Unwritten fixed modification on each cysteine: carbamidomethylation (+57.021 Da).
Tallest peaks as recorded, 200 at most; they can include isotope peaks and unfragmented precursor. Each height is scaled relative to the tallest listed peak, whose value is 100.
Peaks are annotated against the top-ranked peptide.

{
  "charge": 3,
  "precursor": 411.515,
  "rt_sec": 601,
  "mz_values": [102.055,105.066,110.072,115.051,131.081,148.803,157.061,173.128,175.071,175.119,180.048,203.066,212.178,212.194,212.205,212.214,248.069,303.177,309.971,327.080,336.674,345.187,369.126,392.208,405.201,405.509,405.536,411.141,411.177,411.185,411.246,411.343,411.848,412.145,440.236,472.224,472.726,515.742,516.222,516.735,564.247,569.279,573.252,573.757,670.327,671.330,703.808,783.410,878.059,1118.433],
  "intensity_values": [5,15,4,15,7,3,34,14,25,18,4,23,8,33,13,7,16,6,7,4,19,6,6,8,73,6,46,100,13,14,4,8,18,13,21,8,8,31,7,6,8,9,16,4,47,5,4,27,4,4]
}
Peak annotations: y1 = 175.119, y2 = 303.177, y3 = 440.236, y4 = 569.279, y5 = 670.327, y6 = 783.410, y6²⁺ = 392.208, y7²⁺ = 472.224, y8²⁺ = 515.742, y9²⁺ = 573.252, b2 = 203.066, y9-H2O²⁺ = 564.247, a2 = 175.071, precursor-H2O³⁺ = 405.509, internal-SC = 248.069, E immonium = 102.055, H immonium = 110.072, y7²⁺ iso1 = 472.726, y9²⁺ iso1 = 573.757, y5 iso1 = 671.330
Candidate peptides:
* SDSCLTEHQR [0.99]
PTMs: only the fixed ones
Molecular formula: C47H77N17O20S
Explained intensity: 37%
Source protein: Zinc finger protein 28 (ZNF28, P17035)
Position in protein: 506-515
Taxon: Homo sapiens
Observed mass: 1231.523 Da
Residues whose order the peaks leave open: none

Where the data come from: The sample originates from Homo sapiens. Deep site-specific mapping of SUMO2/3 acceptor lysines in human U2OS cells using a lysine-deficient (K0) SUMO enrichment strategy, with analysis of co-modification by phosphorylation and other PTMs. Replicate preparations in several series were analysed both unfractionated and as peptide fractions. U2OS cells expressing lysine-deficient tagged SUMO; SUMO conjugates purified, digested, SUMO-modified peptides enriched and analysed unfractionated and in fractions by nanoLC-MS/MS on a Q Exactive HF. Experimental condition: strain: U2OS; material: cells; method: Q Exactive HF; fraction: F0. Proteins were digested with trypsin. The data were collected using HCD fragmentation.